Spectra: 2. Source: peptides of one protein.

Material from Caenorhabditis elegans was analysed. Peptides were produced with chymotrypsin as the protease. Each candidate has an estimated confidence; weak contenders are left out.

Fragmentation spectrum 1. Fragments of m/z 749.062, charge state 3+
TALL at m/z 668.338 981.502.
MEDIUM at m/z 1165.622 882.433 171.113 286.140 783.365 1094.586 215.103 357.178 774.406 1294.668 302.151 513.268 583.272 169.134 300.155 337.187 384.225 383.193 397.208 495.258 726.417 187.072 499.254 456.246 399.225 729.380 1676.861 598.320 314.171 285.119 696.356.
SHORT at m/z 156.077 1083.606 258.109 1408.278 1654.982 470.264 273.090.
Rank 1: AVVDAIEGPVEAIVVDPTGKEH
Estimated confidence: secure
Identified fragments:
156.077  y_1
171.113  b_2
187.072  internal-DA
215.103  internal-VD
285.119  y_2
286.140  internal-VDA
300.155  internal-DAI
314.171  internal-VVD
383.193  internal-EGPV
384.225  internal-PTGK
397.208  internal-IEGP
399.225  internal-VDAI
456.246  b_5
513.268  internal-PTGKE
668.338  y_6
774.406  y_15^2+
783.365  y_7
882.433  y_8
981.502  y_9
1094.586  y_10
1165.622  y_11
1294.668  y_12
1676.861  y_16

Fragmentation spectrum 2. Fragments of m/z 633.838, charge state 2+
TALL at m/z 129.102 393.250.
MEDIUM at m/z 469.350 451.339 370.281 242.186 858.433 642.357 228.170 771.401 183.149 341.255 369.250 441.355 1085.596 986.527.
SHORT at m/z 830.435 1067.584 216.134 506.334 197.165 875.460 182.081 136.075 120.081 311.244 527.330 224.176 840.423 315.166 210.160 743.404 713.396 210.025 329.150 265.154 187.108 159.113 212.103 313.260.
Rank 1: RVTGIDESKVY
Estimated confidence: secure
Identified fragments:
136.075  immonium Y
182.081  y_1
527.330  b_5
642.357  b_6
743.404  a_7
771.401  b_7
830.435  a_8
840.423  b_8-18
858.433  b_8
986.527  b_9
1067.584  b_10-18
1085.596  b_10

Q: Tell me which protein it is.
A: Calponin-homology (CH) domain-containing protein (fln-1, U4PBJ9).